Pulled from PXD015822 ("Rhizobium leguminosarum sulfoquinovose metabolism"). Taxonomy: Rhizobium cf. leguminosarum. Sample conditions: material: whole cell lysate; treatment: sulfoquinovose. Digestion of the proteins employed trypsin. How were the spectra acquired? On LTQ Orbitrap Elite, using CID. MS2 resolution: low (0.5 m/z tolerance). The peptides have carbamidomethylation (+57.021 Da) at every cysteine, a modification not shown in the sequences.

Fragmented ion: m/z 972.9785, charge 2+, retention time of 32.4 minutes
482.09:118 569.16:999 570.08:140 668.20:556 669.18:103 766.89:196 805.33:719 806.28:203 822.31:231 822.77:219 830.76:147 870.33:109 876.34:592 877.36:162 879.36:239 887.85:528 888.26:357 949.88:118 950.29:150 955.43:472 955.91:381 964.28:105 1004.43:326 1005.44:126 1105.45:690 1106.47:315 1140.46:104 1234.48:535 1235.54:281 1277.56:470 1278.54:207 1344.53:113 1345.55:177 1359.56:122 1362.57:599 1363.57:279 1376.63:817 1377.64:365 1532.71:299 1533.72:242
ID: GINQGLQETQAHVSSGYR
Match probability: 99%
Competing matches: none found
Elemental formula: C81H129N27O29
Monoisotopic mass: 1943.9450 Da
Precursor error: -1.3 ppm
Bond coverage: 12 of 17
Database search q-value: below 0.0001
Neutral mass: 1943.942 Da
Residues whose order the peaks leave open: G1-I2, G5-L6, S15-R18
Identified fragments: 482.09 [y4], 569.16 [y5], 570.08 [y5 iso1], 668.20 [y6], 669.18 [y6 iso1], 766.89 [y14 2+ or b15-H2O 2+], 805.33 [y7], 806.28 [y7 iso1], 822.31 [b8-H2O], 830.76 [y15 2+], 876.34 [y8], 877.36 [y8 iso1], 887.85 [y16 2+], 1004.43 [y9], 1005.44 [y9 iso1], 1105.45 [y10], 1106.47 [y10 iso1], 1140.46 [b11], 1234.48 [y11], 1235.54 [y11 iso1], 1277.56 [b12], 1278.54 [b12 iso1], 1344.53 [y12-H2O], 1345.55 [y12-NH3], 1359.56 [b13-NH3], 1362.57 [y12], 1363.57 [y12 iso1], 1376.63 [b13], 1377.64 [b13 iso1], 1532.71 [y14], 1533.72 [y14 iso1]